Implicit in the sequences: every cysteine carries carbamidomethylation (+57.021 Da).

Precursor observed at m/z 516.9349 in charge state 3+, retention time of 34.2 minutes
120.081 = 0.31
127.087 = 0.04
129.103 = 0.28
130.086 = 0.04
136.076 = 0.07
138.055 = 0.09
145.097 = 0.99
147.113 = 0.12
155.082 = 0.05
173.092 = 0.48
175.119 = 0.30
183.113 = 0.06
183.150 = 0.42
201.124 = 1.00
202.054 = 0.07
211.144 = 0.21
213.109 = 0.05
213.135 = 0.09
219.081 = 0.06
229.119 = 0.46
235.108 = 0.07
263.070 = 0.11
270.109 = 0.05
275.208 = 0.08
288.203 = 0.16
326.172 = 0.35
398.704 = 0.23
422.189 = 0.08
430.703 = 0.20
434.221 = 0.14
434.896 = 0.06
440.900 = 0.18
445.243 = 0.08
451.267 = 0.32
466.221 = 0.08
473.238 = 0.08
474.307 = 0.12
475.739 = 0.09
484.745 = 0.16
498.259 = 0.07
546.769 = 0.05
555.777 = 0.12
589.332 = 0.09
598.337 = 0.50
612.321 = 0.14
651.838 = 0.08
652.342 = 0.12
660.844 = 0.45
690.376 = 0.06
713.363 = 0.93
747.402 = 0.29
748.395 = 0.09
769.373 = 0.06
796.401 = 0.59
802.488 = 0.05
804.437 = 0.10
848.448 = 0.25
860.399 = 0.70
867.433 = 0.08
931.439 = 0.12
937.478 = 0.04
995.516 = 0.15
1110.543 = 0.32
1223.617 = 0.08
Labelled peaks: 147.113 is y1, 275.208 is y2, 474.307 is y4, 589.332 is y5, 690.376 is y6, 747.402 is y7, 848.448 is y8, 995.516 is y9, 498.259 is y9++, 1110.543 is y10, 555.777 is y10++, 612.321 is y11++, 660.844 is y12++, 440.900 is y12+++, 229.119 is b2, 326.172 is b3, 129.103 is y1-H2O, 130.086 is y1-NH3, 546.769 is y10-H2O++, 651.838 is y12-H2O++, 201.124 is a2, 473.238 is int(PLDF), 120.081 is immonium F, 652.342 is y12-H2O++ isotope
Candidate: VEPLDFTGTDAQKK
Assignment confidence: high, 99%
Mods: none | Molecular formula: C68H109N17O24 | Calculated mass: 1547.7831 Da | Precursor error: -0.2 ppm | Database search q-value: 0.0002 | Protein: Beta-hexosaminidase (hexb, A2BHD8) | Order not shown by the fragments: V1-E2, A11-Q12

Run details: The sample derives from Danio rerio. Experimental condition: material: gastrointestinal tract. Protease used: trypsin. The instrument was Q Exactive HF, and the fragmentation method was HCD.